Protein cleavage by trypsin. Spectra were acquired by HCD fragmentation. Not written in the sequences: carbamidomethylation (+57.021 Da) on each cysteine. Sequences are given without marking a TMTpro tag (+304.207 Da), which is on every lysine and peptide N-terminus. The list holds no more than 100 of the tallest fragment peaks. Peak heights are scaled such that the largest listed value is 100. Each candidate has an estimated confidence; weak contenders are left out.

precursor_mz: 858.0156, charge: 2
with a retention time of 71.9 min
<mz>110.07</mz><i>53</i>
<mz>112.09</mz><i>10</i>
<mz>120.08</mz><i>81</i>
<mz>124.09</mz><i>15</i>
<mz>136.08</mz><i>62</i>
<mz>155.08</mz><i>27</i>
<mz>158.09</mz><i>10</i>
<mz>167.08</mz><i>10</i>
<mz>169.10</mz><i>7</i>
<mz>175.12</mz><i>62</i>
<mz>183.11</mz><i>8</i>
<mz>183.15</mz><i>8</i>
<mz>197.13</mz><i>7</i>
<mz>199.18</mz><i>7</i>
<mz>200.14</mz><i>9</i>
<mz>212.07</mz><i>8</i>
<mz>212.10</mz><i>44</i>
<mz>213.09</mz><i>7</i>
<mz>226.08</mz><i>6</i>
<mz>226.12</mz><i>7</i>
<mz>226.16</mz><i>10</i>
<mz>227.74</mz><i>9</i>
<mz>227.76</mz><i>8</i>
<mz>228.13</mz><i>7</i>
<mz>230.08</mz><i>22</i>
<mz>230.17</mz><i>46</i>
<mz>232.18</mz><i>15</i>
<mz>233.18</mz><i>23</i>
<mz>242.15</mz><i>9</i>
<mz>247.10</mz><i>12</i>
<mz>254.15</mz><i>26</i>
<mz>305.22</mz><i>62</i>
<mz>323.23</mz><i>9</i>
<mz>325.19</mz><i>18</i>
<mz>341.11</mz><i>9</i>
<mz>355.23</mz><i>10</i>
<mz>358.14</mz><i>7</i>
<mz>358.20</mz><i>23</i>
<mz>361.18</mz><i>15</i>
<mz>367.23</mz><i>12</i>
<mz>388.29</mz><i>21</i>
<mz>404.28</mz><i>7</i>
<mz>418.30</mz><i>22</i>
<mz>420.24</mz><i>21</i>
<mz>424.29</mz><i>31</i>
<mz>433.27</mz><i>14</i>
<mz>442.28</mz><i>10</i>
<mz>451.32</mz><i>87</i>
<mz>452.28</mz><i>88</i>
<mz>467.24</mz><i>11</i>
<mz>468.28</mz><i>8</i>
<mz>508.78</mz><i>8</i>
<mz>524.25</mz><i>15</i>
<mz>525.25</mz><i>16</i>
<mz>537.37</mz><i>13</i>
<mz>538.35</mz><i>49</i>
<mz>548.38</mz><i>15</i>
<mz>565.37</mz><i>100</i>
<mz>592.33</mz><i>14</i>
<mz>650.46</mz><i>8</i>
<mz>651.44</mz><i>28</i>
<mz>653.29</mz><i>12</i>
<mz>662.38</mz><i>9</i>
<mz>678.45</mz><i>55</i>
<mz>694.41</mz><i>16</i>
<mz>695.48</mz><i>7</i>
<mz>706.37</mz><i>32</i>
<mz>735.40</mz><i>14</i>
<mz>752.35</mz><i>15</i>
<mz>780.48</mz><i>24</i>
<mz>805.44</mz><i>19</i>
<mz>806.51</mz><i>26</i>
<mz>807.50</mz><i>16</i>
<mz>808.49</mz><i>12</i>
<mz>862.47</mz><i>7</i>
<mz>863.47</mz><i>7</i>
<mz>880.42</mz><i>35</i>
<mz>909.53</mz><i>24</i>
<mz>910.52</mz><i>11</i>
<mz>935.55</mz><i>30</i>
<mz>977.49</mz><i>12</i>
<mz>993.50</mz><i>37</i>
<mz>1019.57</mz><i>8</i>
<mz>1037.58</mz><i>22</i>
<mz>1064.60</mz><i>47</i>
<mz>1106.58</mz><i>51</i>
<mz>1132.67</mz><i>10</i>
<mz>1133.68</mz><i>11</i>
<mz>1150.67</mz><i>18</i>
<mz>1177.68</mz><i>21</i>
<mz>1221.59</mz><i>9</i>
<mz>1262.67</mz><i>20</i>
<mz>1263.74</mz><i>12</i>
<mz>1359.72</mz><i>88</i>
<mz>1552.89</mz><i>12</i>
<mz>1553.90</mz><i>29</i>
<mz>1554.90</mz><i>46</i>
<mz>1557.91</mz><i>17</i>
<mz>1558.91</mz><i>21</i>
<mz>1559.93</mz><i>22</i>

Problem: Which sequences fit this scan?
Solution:
1. FLLQEEISK, near certain, 99%

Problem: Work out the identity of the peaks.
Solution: 120.08 (immonium F), 305.22 (tag ion), 355.23 (int LLQ), 424.29 (a_1), 451.32 (y_1), 452.28 (b_1), 537.37 (a_2), 538.35 (y_2), 565.37 (b_2), 650.46 (a_3), 651.44 (y_3), 678.45 (b_3), 780.48 (y_4), 806.51 (b_4), 909.53 (y_5), 935.55 (b_5), 1019.57 (y_6-H2O), 1037.58 (y_6), 1064.60 (b_6), 1150.67 (y_7), 1177.68 (b_7), 1263.74 (y_8)
Probable second peptide in the scan: DATNVGDEGGFAPNILENK (3+, m/z 857.12): 592.33 (b_3), 694.41 (y_3), 706.37 (b_4), 805.44 (b_5), 977.49 (b_7)